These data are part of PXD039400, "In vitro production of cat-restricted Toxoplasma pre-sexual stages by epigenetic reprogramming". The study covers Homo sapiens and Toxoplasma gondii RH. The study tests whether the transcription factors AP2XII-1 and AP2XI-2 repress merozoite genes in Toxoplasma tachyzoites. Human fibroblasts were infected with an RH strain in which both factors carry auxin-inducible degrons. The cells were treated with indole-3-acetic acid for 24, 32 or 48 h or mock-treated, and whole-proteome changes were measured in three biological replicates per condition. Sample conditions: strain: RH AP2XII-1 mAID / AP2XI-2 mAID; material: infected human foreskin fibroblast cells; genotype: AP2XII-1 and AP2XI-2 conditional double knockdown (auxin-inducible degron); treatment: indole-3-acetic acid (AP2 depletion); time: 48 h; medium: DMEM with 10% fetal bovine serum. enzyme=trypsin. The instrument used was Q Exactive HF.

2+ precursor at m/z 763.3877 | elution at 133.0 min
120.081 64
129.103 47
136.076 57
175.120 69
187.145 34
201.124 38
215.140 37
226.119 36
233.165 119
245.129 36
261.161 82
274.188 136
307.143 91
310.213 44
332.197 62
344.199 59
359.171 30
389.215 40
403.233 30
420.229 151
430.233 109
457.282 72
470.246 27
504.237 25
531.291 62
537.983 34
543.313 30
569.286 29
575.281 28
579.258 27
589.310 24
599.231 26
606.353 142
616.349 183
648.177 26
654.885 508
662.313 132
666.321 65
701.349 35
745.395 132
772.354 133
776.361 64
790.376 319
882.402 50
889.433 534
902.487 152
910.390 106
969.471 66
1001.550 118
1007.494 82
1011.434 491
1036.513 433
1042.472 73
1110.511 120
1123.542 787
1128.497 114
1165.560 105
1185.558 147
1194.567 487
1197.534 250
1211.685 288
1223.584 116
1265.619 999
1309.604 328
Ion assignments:
- imm F, 120.081
- y1, 175.120
- a2, 233.165
- b2, 261.161
- y2, 274.188
- b3, 332.197
- y3, 389.215
- b4, 403.233
- y4, 504.237
- y5, 575.281
- y6, 662.313
- y7-18, 772.354
- y7, 790.376
- y8, 889.433
- y9, 1036.513
- y10, 1123.542
- y11, 1194.567
- y12, 1265.619
Best match: FIAASFVQSADDVR, 0.99
Modifications: none
Calculated mass: 1524.7573 Da
Share of listed intensity explained: 48%
Species: Toxoplasma gondii
Measured neutral mass: 1524.761 Da
Order taken from the database: F1-I2